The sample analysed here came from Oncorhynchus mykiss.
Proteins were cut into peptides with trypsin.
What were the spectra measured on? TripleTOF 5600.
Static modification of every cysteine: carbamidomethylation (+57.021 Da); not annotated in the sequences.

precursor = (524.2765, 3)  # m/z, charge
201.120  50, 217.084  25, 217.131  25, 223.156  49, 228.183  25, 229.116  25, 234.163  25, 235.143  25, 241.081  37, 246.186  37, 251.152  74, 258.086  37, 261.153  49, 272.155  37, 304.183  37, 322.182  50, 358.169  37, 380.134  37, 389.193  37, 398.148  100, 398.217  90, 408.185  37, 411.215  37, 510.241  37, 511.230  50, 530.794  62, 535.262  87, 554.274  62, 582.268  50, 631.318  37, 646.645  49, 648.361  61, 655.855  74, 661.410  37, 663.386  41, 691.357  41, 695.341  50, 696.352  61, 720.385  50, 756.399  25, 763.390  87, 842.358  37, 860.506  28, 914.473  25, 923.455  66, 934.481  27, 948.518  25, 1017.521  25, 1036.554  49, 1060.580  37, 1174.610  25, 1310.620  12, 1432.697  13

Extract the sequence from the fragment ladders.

For precursor m/z 524.2765 and charge 3+: neutral mass 1569.808 Da.

y series read C-terminus first; origin at water plus a proton (19.018):
y2 261.153: +242.135 = possibly E + L/I, or K + N (order not shown)
y3 398.217: +137.064 = H
y4 535.262: +137.045 = H
y5 648.361: +113.099 = L/I
y6 763.390: +115.029 = D
y ion 1060.580: +297.190 = unidentified residues
Whole peptide (MH+) minus the last y ion: 510.23 = unidentified residues

With a proton (1.007) as the starting point, the b ladder from the N-terminus reads:
b ion 398.148: +397.141 = unidentified residues
b ion 511.230: +113.082 = L/I
b ion 582.268: +71.038 = A
b ion 695.341: +113.073 = L/I
b ion 923.455: +228.114 = possibly D + L/I, or E + V (order not shown)
b ion 1036.554: +113.099 = L/I

Joining the ladders at b 695.341 and y 763.390: 113.09 = L/I

That gives (397.141 Da)LALLDLHH(242.135 Da); these steps do not settle the rest. I and L are not distinguished.

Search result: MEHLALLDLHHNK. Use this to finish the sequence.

MEH weighs 397.142, for the gap of 397.141.
NK weighs 242.138, for the gap of 242.135.
Peptide mass: 1569.809 Da (calculated).

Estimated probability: 0.99
Peaks accounted for: 261.153 = y(2); 380.134 = b(3)-H2O; 398.148 = b(3); 398.217 = y(3); 511.230 = b(4); 530.794 = y(9)^2; 535.262 = y(4); 554.274 = a(5); 582.268 = b(5); 631.318 = y(5)-NH3; 648.361 = y(5); 655.855 = y(11)^2; 695.341 = b(6); 720.385 = y(12)^2; 763.390 = y(6); 923.455 = b(8); 1036.554 = b(9); 1060.580 = y(9)